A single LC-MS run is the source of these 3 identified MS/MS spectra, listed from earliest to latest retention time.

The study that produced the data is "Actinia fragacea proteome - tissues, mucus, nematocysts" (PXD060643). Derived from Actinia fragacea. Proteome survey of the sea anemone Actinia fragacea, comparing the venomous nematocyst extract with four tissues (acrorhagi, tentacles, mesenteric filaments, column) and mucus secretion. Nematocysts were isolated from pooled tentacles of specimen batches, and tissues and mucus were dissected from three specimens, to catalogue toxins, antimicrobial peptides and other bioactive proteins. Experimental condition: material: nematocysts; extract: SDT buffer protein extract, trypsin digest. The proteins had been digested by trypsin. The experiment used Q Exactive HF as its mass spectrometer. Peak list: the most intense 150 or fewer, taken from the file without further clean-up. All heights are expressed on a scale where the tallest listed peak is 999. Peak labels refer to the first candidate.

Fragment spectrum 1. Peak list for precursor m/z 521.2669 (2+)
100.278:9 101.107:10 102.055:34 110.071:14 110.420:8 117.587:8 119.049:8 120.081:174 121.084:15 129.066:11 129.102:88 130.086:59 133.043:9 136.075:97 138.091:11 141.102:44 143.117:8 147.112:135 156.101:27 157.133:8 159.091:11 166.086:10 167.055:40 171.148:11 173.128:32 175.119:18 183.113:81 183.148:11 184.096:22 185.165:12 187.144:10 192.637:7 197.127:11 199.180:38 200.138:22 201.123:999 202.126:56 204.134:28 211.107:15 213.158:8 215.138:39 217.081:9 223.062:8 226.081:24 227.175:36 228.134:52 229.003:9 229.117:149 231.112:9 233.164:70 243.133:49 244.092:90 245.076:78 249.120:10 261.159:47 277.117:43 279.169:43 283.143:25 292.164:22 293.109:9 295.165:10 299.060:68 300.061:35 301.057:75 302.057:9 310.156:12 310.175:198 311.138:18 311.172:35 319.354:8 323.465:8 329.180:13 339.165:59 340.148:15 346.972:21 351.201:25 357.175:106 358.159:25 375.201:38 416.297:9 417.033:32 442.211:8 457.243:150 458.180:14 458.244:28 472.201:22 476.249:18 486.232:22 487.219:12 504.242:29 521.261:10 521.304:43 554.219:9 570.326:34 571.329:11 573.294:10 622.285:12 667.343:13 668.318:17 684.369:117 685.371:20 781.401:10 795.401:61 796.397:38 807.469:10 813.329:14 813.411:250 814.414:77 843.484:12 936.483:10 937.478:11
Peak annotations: 147.112 -> y1 +K, 310.175 -> y2 +Y, 457.243 -> y3 +F, 570.326 -> y4 +I, 684.369 -> y5 +N, 813.411 -> y6 +E, 229.117 -> b2 +DL, 358.159 -> b3 +E, 472.201 -> b4 +N, 129.102 -> y1-H2O, 130.086 -> y1-NH3, 292.164 -> y2-H2O, 667.343 -> y5-NH3, 795.401 -> y6-H2O, 211.107 -> b2-H2O, 340.148 -> b3-H2O, 201.123 -> a2, 521.261 -> precursor²⁺, 200.138 -> int(NI-CO), 215.138 -> int(LE-CO), 226.081 -> int(EN-H2O), 228.134 -> int(NI), 233.164 -> int(IF-CO), 243.133 -> int(LE), 244.092 -> int(EN), 261.159 -> int(IF), 283.143 -> int(FY-CO), 311.138 -> int(FY), 339.165 -> int(LEN-H2O), 357.175 -> int(LEN), 375.201 -> int(NIF), 504.242 -> int(ENIF), 101.107 -> immonium K, 102.055 -> immonium E, 120.081 -> immonium F, 136.075 -> immonium Y, 121.084 -> immonium F isotope, 202.126 -> a2 isotope, 458.244 -> y3 isotope, 571.329 -> y4 isotope, 685.371 -> y5 isotope, 796.397 -> y6-H2O isotope, 814.414 -> y6 isotope
Possible sequences:
1) DLENIFYK - very strong, 99%
Source protein: Serine/arginine-rich splicing factor 1B-like (LOC116287873, A0A6P8HD20)

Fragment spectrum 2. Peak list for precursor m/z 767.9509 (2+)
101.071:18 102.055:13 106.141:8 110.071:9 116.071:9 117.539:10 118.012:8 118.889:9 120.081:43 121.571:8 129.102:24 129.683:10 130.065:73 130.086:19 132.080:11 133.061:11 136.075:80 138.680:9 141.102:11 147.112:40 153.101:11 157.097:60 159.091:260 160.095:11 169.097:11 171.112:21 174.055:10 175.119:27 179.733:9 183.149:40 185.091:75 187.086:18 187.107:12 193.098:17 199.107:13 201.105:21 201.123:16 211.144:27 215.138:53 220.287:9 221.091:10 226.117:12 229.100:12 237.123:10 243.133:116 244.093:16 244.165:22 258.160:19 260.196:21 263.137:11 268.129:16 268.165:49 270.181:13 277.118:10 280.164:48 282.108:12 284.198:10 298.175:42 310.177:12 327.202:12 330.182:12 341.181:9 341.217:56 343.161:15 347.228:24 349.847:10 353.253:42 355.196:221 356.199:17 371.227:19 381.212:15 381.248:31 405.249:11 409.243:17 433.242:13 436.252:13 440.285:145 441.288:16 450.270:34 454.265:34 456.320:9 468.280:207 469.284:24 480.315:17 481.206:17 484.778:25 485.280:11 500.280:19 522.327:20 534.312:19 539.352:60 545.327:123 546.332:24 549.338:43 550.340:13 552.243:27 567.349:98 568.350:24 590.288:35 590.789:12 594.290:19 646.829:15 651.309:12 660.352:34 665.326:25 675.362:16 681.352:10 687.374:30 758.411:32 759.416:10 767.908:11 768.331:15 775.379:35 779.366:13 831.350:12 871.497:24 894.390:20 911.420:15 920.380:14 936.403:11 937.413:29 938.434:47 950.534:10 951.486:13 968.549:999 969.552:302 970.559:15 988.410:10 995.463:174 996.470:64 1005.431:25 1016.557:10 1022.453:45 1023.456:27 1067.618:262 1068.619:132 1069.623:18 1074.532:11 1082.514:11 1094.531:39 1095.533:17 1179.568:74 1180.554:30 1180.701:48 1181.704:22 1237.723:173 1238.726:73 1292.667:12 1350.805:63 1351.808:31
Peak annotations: 175.119 -> y1 +R, 687.374 -> y6, 758.411 -> y7 +A, 871.497 -> y8 +L, 436.252 -> y8²⁺, 968.549 -> y9 +P, 484.778 -> y9²⁺, 1067.618 -> y10 +V, 534.312 -> y10²⁺, 1180.701 -> y11 +I, 1237.723 -> y12 +G, 1350.805 -> y13 +L, 185.091 -> b2 +SP, 298.175 -> b3 +L, 355.196 -> b4 +G, 468.280 -> b5 +I, 567.349 -> b6 +V, 950.534 -> y9-H2O, 280.164 -> b3-H2O, 450.270 -> b5-H2O, 549.338 -> b6-H2O, 157.097 -> a2, 270.181 -> a3, 327.202 -> a4, 440.285 -> a5, 539.352 -> a6, 171.112 -> int(LG), 183.149 -> int(PL-CO), 211.144 -> int(PL), 244.093 -> int(NE), 268.165 -> int(PLG), 284.198 -> int(LGI), 343.161 -> int(NEV), 381.248 -> int(PLGI), 480.315 -> int(PLGIV), 102.055 -> immonium E, 356.199 -> b4 isotope, 441.288 -> a5 isotope, 469.284 -> b5 isotope, 485.280 -> y9²⁺ isotope, 550.340 -> b6-H2O isotope, 568.350 -> b6 isotope, 759.416 -> y7 isotope, 969.552 -> y9 isotope, 970.559 -> y9 2nd isotope, 1068.619 -> y10 isotope, 1069.623 -> y10 2nd isotope, 1181.704 -> y11 isotope, 1238.726 -> y12 isotope, 1351.808 -> y13 isotope
Possible sequences:
1) SPLGIVPLAGNEVIR - very strong, 99%
Source protein: Rho GTPase-activating protein 24-like isoform X1 (LOC116301229, A0A6P8IHG6)

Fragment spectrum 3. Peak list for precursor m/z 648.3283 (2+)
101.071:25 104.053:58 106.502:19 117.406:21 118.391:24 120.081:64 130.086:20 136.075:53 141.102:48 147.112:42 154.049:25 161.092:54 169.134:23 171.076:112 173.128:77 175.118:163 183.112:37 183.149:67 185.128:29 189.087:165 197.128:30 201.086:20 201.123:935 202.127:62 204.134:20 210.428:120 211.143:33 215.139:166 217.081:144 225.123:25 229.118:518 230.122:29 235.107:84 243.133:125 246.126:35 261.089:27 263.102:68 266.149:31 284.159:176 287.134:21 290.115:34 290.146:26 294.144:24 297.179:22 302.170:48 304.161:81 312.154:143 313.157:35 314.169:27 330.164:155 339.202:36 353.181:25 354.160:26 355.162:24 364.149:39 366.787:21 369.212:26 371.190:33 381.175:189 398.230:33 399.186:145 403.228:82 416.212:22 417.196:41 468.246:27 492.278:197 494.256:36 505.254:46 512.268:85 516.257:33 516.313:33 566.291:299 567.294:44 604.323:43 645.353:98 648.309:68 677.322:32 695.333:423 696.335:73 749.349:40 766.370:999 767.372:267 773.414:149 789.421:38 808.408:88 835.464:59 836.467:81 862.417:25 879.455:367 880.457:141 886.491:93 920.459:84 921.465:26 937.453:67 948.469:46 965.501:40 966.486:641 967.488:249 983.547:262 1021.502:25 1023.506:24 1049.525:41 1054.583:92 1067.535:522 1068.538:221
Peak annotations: 175.118 -> y1 +R, 304.161 -> y2 +E, 403.228 -> y3 +V, 566.291 -> y4 +Y, 695.333 -> y5 +E, 766.370 -> y6 +A, 879.455 -> y7 +L, 966.486 -> y8 +S, 1067.535 -> y9 +T, 229.118 -> b2 +DL, 330.164 -> b3 +T, 417.196 -> b4 +S, 287.134 -> y2-NH3, 677.322 -> y5-H2O, 749.349 -> y6-NH3, 948.469 -> y8-H2O, 1049.525 -> y9-H2O, 312.154 -> b3-H2O, 399.186 -> b4-H2O, 512.268 -> b5-H2O, 201.123 -> a2, 302.170 -> a3, 161.092 -> int(TS-CO), 171.076 -> int(TS-H2O), 185.128 -> int(LA), 189.087 -> int(TS), 197.128 -> int(LT-H2O), 201.086 -> int(AE), 215.139 -> int(LT), 314.169 -> int(LAE), 364.149 -> int(AEY), 136.075 -> immonium Y, 202.127 -> a2 isotope, 230.122 -> b2 isotope, 313.157 -> b3-H2O isotope, 567.294 -> y4 isotope, 696.335 -> y5 isotope, 767.372 -> y6 isotope, 880.457 -> y7 isotope, 967.488 -> y8 isotope, 1068.538 -> y9 isotope
Possible sequences:
1) DLTSLAEYVER - very strong, 99%
Source protein: Endoplasmin-like (LOC116304863, A0A6P8IX34)